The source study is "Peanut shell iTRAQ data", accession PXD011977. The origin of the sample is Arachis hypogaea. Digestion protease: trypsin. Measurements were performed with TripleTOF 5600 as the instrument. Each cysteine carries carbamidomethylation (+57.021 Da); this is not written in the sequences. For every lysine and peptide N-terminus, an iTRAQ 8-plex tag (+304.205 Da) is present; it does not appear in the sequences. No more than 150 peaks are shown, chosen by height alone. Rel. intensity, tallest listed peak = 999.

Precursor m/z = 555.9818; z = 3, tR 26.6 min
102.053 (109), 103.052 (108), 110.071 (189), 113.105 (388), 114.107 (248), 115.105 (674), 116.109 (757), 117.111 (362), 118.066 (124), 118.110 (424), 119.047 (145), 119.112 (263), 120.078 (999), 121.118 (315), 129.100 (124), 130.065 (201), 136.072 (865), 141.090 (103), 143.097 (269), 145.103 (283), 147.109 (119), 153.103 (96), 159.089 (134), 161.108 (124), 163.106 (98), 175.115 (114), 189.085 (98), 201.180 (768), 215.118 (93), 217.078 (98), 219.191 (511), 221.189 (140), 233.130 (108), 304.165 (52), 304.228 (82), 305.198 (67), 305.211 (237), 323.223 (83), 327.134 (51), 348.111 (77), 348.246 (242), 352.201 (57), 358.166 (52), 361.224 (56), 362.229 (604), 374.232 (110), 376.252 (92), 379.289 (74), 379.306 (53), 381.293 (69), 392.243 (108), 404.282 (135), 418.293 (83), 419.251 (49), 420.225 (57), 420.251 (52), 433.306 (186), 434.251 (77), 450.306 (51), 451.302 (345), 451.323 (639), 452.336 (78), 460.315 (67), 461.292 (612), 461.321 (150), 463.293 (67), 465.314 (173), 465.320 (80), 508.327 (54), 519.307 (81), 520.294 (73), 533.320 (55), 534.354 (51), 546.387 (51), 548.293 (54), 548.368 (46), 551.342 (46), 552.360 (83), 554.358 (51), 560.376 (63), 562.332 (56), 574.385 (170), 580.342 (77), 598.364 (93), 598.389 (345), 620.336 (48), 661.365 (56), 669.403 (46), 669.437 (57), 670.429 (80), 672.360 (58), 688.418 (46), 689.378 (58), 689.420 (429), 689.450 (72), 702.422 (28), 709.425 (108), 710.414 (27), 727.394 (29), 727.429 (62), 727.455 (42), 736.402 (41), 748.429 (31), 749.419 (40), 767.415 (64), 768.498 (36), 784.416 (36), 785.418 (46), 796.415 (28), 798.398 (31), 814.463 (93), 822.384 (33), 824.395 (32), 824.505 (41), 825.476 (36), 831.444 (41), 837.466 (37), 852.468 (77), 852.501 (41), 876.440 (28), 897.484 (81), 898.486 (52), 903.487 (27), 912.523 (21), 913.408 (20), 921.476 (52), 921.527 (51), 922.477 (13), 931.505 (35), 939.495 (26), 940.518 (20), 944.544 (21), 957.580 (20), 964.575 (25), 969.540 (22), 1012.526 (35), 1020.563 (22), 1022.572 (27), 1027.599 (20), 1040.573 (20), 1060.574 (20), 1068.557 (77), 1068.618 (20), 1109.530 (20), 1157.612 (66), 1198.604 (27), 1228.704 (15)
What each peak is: y(1) at 451.323 | y(2) at 598.389 | y(3) at 727.429 | y(4) at 814.463 | b(1) at 362.229 | b(3) at 574.385 | b(4) at 689.420 | b(5) at 852.468 | b(6) at 939.495 | b(7) at 1068.557 | y(3)-H2O at 709.425 | y(3)-NH3 at 710.414 | a(2) at 433.306 | a(3) at 546.387 | cleaved tag at 305.211 | reporter ion at 113.105 | reporter ion at 114.107 | reporter ion at 115.105 | reporter ion at 116.109 | reporter ion at 117.111 | reporter ion at 118.110 | reporter ion at 119.112 | reporter ion at 121.118
Hits: {"GVLDYSEFK": 0.99}
Modifications: only the fixed ones
Elemental formula: C63[13C]14H120N16[15N]2O22
Explained intensity: 35%
Cleavages seen: 7 of 8
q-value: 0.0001
Observed mass: 1664.924 Da